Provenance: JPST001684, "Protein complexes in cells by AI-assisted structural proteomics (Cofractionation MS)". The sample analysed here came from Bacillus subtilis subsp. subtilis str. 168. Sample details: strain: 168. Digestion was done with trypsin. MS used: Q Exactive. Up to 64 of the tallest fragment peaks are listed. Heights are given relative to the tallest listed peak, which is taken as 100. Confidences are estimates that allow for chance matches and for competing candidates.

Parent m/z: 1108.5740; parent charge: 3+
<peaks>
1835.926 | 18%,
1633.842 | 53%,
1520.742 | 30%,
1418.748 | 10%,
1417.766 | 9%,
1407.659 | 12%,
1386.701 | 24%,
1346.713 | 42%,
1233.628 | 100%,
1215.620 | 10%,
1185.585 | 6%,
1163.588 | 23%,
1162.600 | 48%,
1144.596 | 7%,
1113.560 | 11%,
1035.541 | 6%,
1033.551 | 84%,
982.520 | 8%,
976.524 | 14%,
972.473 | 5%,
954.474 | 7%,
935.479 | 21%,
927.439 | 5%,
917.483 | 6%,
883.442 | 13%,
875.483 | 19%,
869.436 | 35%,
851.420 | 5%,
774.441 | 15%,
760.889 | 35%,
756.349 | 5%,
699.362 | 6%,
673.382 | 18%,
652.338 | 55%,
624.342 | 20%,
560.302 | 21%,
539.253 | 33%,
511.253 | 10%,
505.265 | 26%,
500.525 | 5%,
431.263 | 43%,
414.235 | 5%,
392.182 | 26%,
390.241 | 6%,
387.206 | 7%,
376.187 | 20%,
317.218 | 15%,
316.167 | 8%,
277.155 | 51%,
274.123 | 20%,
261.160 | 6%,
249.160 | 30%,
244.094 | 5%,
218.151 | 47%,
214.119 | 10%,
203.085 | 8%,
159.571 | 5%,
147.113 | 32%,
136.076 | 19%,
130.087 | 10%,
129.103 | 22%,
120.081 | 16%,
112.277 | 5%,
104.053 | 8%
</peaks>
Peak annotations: y1 +K (147.11); y2 +A (218.15); y3 +V (317.22); y4 +N (431.26); y5 +E (560.30); y6 +L (673.38); y7 +T (774.44); y8 +T (875.48); y9 +T (976.52); y10 +G (1033.55); y11 +E (1162.60); y12 +A (1233.63); y13 +L (1346.71); y14 +A (1417.77); b2 +IY (277.16); b3 +L (390.24); b4 +D (505.27); b5 +F (652.34); b8 +PSV (935.48); b13 (1407.66); b14 +L (1520.74); b15 +I (1633.84); b17 +MA (1835.93); y1-H2O (129.10); y1-NH3 (130.09); y4-NH3 (414.24); y11-H2O (1144.60); y12-H2O (1215.62); b8-H2O (917.48); a2 (249.16); a5 (624.34); int(MA) (203.09); int(NV) (214.12); int(EN) (244.09); int(MAA) (274.12); int(IMA) (316.17); int(LDF) (376.19); int(IMAA) (387.21); int(YLD) (392.18); int(YLDF) (539.25); imm M (104.05); imm F (120.08); imm Y (136.08)
Rank 1: IYLDFPSVGATENLIMAAALAEGTTTLENVAK
Probability: 99%
Alternative assignments: n/a
Elemental formula: C148H239N35O49S
Calculated monoisotopic mass: 3322.7007 Da
Share of listed intensity explained: 82%
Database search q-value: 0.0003
Observed mass: 3322.700 Da